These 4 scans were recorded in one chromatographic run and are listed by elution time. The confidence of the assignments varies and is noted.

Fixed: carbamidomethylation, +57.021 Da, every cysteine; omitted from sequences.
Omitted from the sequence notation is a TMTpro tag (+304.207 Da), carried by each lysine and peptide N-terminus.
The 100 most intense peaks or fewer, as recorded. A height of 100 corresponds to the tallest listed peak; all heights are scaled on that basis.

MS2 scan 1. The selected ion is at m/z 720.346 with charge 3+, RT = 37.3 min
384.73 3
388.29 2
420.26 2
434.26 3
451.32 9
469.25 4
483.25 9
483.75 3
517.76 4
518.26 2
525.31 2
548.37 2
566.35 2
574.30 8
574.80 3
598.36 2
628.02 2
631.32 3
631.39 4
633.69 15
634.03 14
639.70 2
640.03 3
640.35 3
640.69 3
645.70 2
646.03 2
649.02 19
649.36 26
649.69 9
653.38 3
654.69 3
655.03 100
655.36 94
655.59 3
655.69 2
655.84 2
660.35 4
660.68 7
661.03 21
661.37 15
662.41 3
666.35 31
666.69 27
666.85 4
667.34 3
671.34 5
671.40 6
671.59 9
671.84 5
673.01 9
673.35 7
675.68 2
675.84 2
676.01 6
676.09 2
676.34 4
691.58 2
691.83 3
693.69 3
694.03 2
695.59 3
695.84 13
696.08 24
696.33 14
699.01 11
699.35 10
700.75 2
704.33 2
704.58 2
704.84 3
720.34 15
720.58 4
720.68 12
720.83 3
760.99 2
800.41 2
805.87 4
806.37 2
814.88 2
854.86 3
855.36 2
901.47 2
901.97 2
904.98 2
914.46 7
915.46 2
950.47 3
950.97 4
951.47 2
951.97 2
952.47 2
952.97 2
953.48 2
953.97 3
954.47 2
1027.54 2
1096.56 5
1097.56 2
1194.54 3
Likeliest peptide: RTS(+79.97)HVS(+79.97)INM(+15.99)SDK (65%) / RT(+79.97)SHVS(+79.97)INM(+15.99)SDK (35%)
Ions assigned (top candidate): 384.73 (b4-H3PO4++); 434.26 (b5-H3PO4++); 451.32 (y1); 483.25 (b5++); 483.75 (b5++ iso1); 517.76 (b6-H3PO4++); 518.26 (b6-H3PO4++ iso1); 566.35 (y2); 574.30 (b7-H3PO4++); 574.80 (b7-H3PO4++ iso1); 631.32 (b8-H3PO4++); 631.39 (b3-H3PO4); 653.38 (y3); 699.01 (precursor-CH4SO+++); 699.35 (precursor-CH4SO+++ iso1); 704.84 (b9-H3PO4++); 720.34 (precursor+++); 720.68 (precursor+++ iso1); 800.41 (y4); 805.87 (b11-H3PO4++); 806.37 (b11-H3PO4++ iso1); 854.86 (b11++); 855.36 (b11++ iso1); 914.46 (y5); 915.46 (y5 iso1); 1027.54 (y6); 1096.56 (y7-H3PO4); 1097.56 (y7-H3PO4 iso1); 1194.54 (y7)

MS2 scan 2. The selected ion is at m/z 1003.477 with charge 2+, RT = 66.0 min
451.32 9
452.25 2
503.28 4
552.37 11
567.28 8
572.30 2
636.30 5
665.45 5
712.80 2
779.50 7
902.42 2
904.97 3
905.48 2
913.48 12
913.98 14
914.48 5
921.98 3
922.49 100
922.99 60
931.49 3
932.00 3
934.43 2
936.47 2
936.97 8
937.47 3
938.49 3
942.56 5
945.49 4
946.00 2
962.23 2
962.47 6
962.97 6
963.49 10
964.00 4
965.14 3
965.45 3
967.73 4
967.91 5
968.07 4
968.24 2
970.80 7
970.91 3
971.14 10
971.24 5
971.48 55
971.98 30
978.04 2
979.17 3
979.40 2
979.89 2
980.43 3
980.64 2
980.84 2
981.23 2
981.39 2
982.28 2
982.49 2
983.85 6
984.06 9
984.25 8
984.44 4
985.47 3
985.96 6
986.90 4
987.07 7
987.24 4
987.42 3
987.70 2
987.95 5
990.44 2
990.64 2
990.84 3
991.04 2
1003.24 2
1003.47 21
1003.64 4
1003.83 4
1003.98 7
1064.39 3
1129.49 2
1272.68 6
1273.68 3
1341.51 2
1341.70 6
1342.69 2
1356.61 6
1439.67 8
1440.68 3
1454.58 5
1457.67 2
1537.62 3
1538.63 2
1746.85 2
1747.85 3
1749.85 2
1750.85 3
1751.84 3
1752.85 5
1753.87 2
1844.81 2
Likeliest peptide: M(+15.99)DS(+79.97)SNEYNITK (98%)
Ions assigned: 451.32 (y1); 452.25 (b1); 503.28 (b2-CH4SO); 552.37 (y2); 567.28 (b2); 636.30 (b3-H3PO4); 665.45 (y3); 779.50 (y4); 942.56 (y5); 971.48 (precursor-CH4SO++); 971.98 (precursor-CH4SO++ iso1); 1003.47 (precursor++); 1003.98 (precursor++ iso1); 1064.39 (b6); 1129.49 (b7-H3PO4); 1272.68 (y8); 1273.68 (y8 iso1); 1341.51 (b8); 1341.70 (y9-H3PO4); 1342.69 (y9-H3PO4 iso1); 1356.61 (b9-H3PO4); 1439.67 (y9); 1440.68 (y9 iso1); 1454.58 (b9); 1537.62 (b10-H2O); 1538.63 (b10-H2O iso1)

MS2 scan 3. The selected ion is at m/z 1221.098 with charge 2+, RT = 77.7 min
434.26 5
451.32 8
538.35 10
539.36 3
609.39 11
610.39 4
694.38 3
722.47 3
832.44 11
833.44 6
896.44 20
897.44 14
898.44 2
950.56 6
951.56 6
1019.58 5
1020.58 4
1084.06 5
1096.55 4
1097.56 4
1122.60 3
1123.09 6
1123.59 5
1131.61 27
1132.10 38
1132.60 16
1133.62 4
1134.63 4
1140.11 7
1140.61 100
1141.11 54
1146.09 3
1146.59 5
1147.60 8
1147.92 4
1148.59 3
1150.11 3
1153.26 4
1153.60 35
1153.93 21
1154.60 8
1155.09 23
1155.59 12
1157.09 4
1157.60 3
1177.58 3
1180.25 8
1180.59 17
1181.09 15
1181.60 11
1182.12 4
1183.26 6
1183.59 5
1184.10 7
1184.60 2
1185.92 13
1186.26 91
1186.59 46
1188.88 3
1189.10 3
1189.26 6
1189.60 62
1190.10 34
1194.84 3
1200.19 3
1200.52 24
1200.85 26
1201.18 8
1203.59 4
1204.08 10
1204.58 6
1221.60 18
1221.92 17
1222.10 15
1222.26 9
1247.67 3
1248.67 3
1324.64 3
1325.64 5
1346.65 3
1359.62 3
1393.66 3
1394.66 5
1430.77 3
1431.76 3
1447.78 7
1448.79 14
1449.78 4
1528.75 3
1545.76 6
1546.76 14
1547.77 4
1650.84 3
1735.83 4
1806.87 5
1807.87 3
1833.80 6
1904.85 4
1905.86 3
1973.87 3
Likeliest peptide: EM(+15.99)LSDSLNNS(+79.97)NNIASK (90%)
Ions assigned: 434.26 (b1); 451.32 (y1); 538.35 (y2); 539.36 (y2 iso1); 609.39 (y3); 610.39 (y3 iso1); 694.38 (b3); 722.47 (y4); 832.44 (b5-CH4SO); 833.44 (b5-CH4SO iso1); 896.44 (b5); 897.44 (b5 iso1); 898.44 (b5 iso2); 950.56 (y6); 951.56 (y6 iso1); 1019.58 (y7-H3PO4); 1020.58 (y7-H3PO4 iso1); 1096.55 (b7); 1097.56 (b7 iso1); 1133.62 (y8-H3PO4); 1134.63 (y8-H3PO4 iso1); 1146.59 (b8-CH4SO); 1189.10 (precursor-CH4SO++); 1247.67 (y9-H3PO4); 1248.67 (y9-H3PO4 iso1); 1324.64 (b9); 1325.64 (b9 iso1); 1393.66 (b10-H3PO4); 1447.78 (y11-H3PO4); 1545.76 (y11); 1973.87 (b15-NH3)

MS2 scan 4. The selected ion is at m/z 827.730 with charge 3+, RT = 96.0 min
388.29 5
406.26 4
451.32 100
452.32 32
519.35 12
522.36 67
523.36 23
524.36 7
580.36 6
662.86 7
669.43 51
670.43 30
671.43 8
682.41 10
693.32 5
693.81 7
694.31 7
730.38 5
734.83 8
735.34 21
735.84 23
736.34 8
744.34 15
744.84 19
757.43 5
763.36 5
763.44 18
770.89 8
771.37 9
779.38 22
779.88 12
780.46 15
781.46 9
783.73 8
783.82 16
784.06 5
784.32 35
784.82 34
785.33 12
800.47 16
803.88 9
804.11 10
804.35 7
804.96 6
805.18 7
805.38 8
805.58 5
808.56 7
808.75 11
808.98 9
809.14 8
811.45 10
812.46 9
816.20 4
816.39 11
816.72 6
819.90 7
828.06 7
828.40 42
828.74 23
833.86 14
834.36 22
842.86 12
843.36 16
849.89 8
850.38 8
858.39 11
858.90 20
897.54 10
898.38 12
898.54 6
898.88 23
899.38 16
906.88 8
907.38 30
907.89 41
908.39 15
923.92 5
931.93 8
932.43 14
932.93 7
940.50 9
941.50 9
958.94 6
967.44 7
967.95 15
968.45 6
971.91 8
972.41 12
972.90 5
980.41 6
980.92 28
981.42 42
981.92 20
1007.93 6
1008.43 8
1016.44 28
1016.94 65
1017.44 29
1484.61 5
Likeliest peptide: TIYEES(+79.97)M(+15.99)DNTVEFAK (95%)
Ions assigned: 406.26 (b1); 451.32 (y1); 452.32 (y1 iso1); 519.35 (b2); 522.36 (y2); 523.36 (y2 iso1); 524.36 (y2 iso2); 669.43 (y3); 670.43 (y3 iso1); 671.43 (y3 iso2); 682.41 (b3); 780.46 (y4-H2O); 781.46 (y4-H2O iso1); 811.45 (b4); 897.54 (y5); 898.54 (y5 iso1); 940.50 (b5); 941.50 (b5 iso1)

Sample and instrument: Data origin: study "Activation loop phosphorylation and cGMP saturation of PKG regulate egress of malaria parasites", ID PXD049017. The material is from Plasmodium falciparum 3D7. Experimental condition: strain: 3D7; material: schizonts; treatment: compound 2 for 2 h then washout for 15 min; extract: phosphopeptides (SMOAC TiO2 and Fe-NTA), high pH reversed-phase fraction; tmt mix: PKG-GFP control, pkg T695A and pkg T695E lines (rapamycin treated), 3 biological x 2 technical replicates; fraction: 4. The protease here was trypsin. Mass spectrometer: Orbitrap Eclipse. Fragmentation method: CID.